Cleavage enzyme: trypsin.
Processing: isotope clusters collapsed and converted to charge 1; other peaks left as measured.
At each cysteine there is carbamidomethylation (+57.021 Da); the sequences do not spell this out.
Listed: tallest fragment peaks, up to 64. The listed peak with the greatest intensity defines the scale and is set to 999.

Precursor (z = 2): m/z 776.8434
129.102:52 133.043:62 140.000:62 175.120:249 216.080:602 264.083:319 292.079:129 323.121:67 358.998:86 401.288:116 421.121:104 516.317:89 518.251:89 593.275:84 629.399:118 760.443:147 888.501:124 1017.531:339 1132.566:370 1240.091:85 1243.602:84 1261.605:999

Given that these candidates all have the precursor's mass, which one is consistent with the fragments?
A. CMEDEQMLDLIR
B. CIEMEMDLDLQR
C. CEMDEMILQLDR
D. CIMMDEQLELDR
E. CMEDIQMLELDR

The answer is A. Tally of matched b and y ions: 11 for A, 1 for B, 5 for C, 1 for D and 6 for E.

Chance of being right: 99%
Interpreted peaks: 133.043 (a1); 175.120 (y1); 264.083 (a2); 292.079 (b2); 401.288 (y3); 421.121 (b3); 516.317 (y4); 629.399 (y5); 760.443 (y6); 888.501 (y7); 1017.531 (y8); 1132.566 (y9); 1243.602 (y10-H2O); 1261.605 (y10)